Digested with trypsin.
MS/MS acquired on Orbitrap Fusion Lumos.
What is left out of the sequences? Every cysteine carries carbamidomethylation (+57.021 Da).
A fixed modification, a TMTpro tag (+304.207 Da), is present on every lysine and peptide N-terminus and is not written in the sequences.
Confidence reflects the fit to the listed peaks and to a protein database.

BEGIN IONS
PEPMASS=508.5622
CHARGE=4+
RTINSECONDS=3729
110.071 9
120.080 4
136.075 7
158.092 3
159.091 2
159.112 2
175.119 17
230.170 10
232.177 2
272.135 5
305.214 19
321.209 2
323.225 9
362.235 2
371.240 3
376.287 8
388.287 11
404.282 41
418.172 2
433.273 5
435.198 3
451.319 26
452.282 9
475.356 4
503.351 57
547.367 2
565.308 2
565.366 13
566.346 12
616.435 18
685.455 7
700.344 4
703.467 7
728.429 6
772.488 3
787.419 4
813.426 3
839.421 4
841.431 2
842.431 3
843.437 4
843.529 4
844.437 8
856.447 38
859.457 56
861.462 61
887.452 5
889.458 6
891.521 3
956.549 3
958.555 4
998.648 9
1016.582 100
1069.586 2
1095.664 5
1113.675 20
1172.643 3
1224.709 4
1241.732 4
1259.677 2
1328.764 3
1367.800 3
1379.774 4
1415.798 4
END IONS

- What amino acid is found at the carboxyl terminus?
  Lysine [K].

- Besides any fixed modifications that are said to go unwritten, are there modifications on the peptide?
  No modification to report.

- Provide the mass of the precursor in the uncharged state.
  The expression (m/z − 1.00728) × 4 evaluates to 2030.220 Da.

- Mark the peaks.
  tag ion (305.214), a1 (376.287), b1 (404.282), y1 (451.319), a2 (475.356), b2 (503.351), y2 (566.346), b3 (616.435), b4-H2O (685.455), b4 (703.467), b5-H2O (772.488), y3 (998.648), y4-H2O (1095.664), y4 (1113.675), y5-NH3 (1224.709), y5 (1241.732), y6 (1328.764), y7 (1415.798)

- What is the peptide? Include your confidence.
  VVLSSQDKDK
Confidence in the match: 99%
Competing matches: -

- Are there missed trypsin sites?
  1, namely after K8.

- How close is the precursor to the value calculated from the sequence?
  The theoretical value, m/z 508.5621, yields a relative error of +0.2 ppm.

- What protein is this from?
  BOS complex subunit NOMO1 (Nomo1, Q6GQT9), residues 423 to 432.